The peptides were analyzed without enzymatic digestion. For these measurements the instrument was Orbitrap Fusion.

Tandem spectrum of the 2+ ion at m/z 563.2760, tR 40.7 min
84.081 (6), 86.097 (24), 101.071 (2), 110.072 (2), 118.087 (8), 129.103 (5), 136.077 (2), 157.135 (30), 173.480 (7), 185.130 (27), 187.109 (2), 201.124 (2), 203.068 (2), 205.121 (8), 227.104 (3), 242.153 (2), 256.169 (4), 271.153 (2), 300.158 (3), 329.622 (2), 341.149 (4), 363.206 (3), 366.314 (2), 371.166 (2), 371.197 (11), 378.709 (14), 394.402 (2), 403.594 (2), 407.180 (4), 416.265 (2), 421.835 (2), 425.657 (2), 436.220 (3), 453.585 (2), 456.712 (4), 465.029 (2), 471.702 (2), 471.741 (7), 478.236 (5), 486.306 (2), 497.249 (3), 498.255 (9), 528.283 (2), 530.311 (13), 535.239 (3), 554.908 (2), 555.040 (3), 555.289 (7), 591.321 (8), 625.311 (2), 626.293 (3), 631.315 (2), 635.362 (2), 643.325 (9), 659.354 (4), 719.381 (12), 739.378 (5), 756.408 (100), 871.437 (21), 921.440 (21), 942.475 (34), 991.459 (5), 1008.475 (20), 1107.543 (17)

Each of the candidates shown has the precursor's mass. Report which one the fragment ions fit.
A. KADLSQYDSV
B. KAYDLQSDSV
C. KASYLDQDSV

(B)

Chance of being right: 99%
Fragment ions: 118.087: y1, 205.121: y2, 407.180: y4, 535.239: y5, 363.206: b3, 478.236: b4, 591.321: b5, 719.381: b6, 921.440: b8, 1008.475: b9, 187.109: y2-H2O, 991.459: b9-NH3, 84.081: K-NH3 immonium, 86.097: L/I immonium, 101.071: Q immonium, 136.077: Y immonium
Probable second peptide in the scan: ALADPENRQL/2 at m/z 563.80, with 185.130: b2, 256.169: b3, 371.197: b4, 416.265: y3, 530.311: y4, 659.354: y5, 756.408: y6, 871.437: y7, 942.475: y8